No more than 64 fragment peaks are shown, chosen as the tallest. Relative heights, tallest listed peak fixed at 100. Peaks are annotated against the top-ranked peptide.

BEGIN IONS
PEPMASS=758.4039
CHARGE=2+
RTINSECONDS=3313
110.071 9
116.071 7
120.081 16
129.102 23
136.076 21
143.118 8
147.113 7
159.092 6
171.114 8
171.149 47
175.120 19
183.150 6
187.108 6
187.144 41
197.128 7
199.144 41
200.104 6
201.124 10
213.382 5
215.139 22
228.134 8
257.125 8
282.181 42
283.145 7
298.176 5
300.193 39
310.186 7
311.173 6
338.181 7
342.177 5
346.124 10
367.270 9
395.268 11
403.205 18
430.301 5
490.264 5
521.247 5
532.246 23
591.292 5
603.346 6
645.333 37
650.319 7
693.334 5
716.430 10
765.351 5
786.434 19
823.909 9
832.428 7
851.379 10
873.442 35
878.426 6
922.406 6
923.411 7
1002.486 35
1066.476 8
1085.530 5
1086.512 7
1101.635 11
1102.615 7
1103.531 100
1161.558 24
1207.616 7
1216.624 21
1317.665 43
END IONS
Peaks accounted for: {"a2": 171.149, "y1": 175.120, "TI-CO internal": 187.144, "TI-H2O internal": 197.128, "b2": 199.144, "VT internal": 201.124, "TI internal": 215.139, "b3-H2O": 282.181, "b3": 300.193, "TED internal": 346.124, "b4-H2O": 395.268, "y3": 403.205, "y4": 532.246, "y5": 645.333, "y7": 873.442, "y8": 1002.486, "y9-H2O": 1085.530, "y9-NH3": 1086.512, "y9": 1103.531, "y10": 1216.624, "y11": 1317.665}
Top hit: VVTITEDILENNR, 0.99
PTMs: none
Intensity explained: 62%
Bond coverage: 9 of 12
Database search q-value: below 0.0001
Neutral mass: 1514.793 Da

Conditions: Taxon: Maribacter sp. MAR_2009_72. Sample details: strain: MAR_2009_72 (DSM 29384); material: cells; medium: HaHa_100V with 0.3 g/L casamino acids; treatment: galactose; dose: 2 g/L; time: harvest at OD600 0.25. Protease used: trypsin. Mass spectrometer Q Exactive HF, fragmentation HCD.